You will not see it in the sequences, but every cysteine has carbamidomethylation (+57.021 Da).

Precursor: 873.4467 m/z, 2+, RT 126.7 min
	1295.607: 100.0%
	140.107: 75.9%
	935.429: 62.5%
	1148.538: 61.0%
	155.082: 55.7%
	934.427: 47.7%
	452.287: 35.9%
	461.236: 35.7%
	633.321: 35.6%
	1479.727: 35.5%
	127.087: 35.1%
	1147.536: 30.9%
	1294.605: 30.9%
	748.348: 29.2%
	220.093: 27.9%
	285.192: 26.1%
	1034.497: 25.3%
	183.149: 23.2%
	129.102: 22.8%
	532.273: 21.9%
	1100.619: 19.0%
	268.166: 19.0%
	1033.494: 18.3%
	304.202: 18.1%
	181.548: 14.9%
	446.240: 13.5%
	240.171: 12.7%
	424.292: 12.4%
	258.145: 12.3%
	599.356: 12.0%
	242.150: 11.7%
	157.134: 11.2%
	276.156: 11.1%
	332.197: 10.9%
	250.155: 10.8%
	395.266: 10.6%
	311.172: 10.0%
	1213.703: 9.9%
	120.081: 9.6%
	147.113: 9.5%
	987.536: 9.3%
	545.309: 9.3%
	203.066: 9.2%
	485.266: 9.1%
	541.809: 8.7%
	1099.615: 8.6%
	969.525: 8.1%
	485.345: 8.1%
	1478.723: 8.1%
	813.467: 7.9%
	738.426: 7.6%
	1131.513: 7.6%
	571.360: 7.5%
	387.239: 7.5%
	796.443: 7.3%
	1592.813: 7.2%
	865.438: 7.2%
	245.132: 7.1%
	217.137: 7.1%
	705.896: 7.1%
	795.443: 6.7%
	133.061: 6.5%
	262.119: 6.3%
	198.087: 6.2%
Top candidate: GPIK[Propionyl]FNVWDTAGQEK
Match confidence: probable, 90%
Mods: propionylation on K4 | Source protein: GTP-binding nuclear protein Ran (RAN, P62826) | Protein's organism: Homo sapiens | Neutral mass: 1744.879 Da | Order not fixed by the main ion series: G1-P2, G12-Q13
Marked peaks: 147.11 y1, 276.16 y2, 461.24 y4, 532.27 y5, 633.32 y6, 748.35 y7, 934.43 y8, 1033.49 y9, 1147.54 y10, 1294.61 y11, 1478.72 y12, 155.08 b2, 268.17 b3, 452.29 b4, 599.36 b5, 129.10 y1-H2O, 258.15 y2-H2O, 250.16 b3-H2O, 795.44 b7-NH3, 127.09 a2, 240.17 a3, 424.29 a4, 571.36 a5, 395.27 internal PIK[Propionyl], 446.24 internal K[Propionyl]FN, 545.31 internal K[Propionyl]FNV, 120.08 imm. F

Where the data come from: Organisms in this study: Escherichia coli and Homo sapiens. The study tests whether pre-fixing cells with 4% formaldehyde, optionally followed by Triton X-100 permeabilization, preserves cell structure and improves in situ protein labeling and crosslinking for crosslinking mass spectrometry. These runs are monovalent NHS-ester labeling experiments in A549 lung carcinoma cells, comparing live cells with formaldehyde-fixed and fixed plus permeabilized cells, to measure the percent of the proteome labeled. Recorded for this sample: strain: A549; material: cells; treatment: no fixation; dose: 1 mM labeling reagent; time: 30 min labeling; medium: Ham's F-12K with 10% FBS. Enzymatic digestion was performed using trypsin. Run on Orbitrap Eclipse, fragmented with HCD.